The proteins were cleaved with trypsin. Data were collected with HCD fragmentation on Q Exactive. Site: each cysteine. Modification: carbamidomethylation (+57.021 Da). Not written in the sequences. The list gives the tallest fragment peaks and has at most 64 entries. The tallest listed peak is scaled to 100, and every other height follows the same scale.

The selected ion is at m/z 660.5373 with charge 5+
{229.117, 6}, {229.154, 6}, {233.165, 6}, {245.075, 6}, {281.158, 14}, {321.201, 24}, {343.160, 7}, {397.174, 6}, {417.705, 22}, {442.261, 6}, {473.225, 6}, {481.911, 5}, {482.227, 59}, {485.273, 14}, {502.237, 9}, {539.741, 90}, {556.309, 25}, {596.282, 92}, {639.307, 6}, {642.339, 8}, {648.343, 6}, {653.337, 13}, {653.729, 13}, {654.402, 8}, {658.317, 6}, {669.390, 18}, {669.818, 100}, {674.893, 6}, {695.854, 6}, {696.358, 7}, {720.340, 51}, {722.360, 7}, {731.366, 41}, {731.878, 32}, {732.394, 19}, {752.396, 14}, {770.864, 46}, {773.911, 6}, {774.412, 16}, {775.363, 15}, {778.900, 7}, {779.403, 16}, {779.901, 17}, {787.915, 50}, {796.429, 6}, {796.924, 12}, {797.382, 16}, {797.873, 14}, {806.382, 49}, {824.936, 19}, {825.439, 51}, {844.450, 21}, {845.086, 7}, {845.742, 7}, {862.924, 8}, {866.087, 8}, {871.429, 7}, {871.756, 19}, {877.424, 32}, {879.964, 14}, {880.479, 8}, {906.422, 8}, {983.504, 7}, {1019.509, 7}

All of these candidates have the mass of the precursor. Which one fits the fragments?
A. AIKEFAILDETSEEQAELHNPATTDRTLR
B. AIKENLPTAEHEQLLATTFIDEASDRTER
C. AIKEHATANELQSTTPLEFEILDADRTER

B; AIKENLPTAEHEQLLATTFIDEASDRTER. b and y ions matched: 1 for A, 20 for B and 2 for C.

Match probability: 99%
Explained peaks: internal ID (229.12), internal DE (245.08), y4++ (281.16), y7++ (417.71), b4+ (442.26), y8-H2O++ (473.23), y8++ (482.23), internal IKEN (485.27), y9++ (539.74), b5+ (556.31), y10++ (596.28), y5-H2O+ (658.32), b6+ (669.39), y11++ (669.82), y12++ (720.34), b13-H2O++ (722.36), b13++ (731.37), y13++ (770.86), b14-H2O++ (778.90), b21+++ (779.40), b14++ (787.92), y14-H2O++ (797.38), y14-NH3++ (797.87), y14++ (806.38), b15++ (844.45), y15++ (862.92), y23+++ (877.42), b16++ (879.96), y17++ (983.50)